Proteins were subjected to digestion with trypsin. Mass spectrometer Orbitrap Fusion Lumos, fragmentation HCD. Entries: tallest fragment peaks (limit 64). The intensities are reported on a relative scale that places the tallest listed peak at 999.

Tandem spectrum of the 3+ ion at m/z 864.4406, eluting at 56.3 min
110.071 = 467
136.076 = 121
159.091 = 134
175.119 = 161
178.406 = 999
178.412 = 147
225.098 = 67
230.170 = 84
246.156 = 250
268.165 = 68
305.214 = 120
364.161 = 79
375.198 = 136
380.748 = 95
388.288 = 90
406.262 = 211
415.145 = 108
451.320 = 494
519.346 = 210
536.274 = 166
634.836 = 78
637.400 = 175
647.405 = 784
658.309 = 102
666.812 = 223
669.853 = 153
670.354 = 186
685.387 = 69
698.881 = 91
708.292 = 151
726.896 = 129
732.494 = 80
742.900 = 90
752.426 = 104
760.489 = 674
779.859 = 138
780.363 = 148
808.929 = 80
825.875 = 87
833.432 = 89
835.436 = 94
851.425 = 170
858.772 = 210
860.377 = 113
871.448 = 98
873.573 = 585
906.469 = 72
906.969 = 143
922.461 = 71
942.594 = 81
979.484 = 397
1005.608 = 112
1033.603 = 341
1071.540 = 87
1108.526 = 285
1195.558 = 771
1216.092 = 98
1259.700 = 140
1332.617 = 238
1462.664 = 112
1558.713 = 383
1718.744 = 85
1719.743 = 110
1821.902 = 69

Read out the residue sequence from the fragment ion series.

The 3+ precursor at m/z 864.4406 corresponds to a neutral mass of 2590.300 Da.

We read the y series from the C-terminus, starting from water plus a proton (19.018):
y1 175.119: +156.101 = R
y2 246.156: +71.037 = A
y3 375.198: +129.042 = E
y? 851.425: +476.227 = an open gap
y? 922.461: +71.036 = A
y? 979.484: +57.023 = G
y? 1108.526: +129.042 = E
y? 1195.558: +87.032 = S
y? 1332.617: +137.059 = H
y? 1558.713: +226.096 = a gap, perhaps E + P
y? 1718.744: +160.031 = C(+57.02)
Delta mass, final y ion to intact peptide (MH+): 872.56 = an open gap

b ladder, read from the N-terminal end, beginning with a proton (1.007):
b1 406.262: +405.255 = T with the terminal +304.21
b2 519.346: +113.084 = L/I
b3 647.405: +128.059 = Q
b4 760.489: +113.084 = L/I
b5 873.573: +113.084 = L/I
b6 1033.603: +160.030 = C(+57.02)
b8 1259.700: +226.097 = a gap, perhaps E + P

From these steps alone: [TMTpro]-TLQLLC[Carbamidomethyl][gap 226.097]HSEGA[gap 476.227]EAR. I and L are not distinguished.

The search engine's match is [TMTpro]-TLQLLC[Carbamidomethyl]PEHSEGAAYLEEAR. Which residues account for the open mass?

PE weighs 226.095, for the gap of 226.097.
AYLE weighs 476.227, for the gap of 476.227.
Calculated mass 2590.302 Da; observed 2590.300 Da.

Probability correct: 99%
Labelled peaks:
  110.071 immonium H
  136.076 immonium Y
  175.119 y1
  225.098 internal-HS
  246.156 y2
  305.214 tag ion
  364.161 internal-PEH
  375.198 y3
  406.262 b1
  519.346 b2
  647.405 b3
  666.812 y12(2+)
  698.881 b9(2+)
  732.494 a4
  760.489 b4
  779.859 y14(2+)
  780.363 y14(2+)+i
  835.436 b12(2+)
  851.425 y7
  858.772 p-NH3(3+)
  873.573 b5
  906.469 b14(2+)
  906.969 b14(2+)+i
  922.461 y8
  979.484 y9
  1005.608 a6
  1033.603 b6
  1108.526 y10
  1195.558 y11
  1259.700 b8
  1332.617 y12
  1558.713 y14
  1718.744 y15
  1719.743 y15+i